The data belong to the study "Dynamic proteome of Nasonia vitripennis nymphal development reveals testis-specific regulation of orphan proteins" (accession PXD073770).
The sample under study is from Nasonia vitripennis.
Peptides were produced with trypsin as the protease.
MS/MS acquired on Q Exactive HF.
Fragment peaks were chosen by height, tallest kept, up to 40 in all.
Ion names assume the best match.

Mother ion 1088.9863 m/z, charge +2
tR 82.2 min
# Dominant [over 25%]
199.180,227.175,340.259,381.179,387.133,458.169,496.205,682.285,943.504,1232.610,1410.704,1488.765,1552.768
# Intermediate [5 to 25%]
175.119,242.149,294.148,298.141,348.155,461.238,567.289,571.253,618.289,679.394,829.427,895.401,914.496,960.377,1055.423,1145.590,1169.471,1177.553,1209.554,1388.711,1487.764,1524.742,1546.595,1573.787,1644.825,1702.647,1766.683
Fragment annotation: 294.15 -> y(2) +M[Oxidation]K, 381.18 -> y(3) +S, 496.21 -> y(4) +D, 682.29 -> y(5) +W, 895.40 -> y(7) +NV, 1055.42 -> y(8) +C[Carbamidomethyl], 1169.47 -> y(9) +N, 1546.60 -> y(12) +DDF, 1766.68 -> y(14) +GY, 227.18 -> b(2) +LL, 340.26 -> b(3) +L, 618.29 -> y(5)-CH4SO, 199.18 -> a(2), 242.15 -> internal LAG
Candidate: LLLAGYDDFNC[Carbamidomethyl]NVWDSM[Oxidation]K (prob. 99%)
PTMs: carbamidomethylation on C11 and oxidation on M17
Formula: C96H141N23O31S2
Calculated monoisotopic mass: 2175.9605 Da
Precursor error: -1.1 ppm
Neutral mass: 2175.958 Da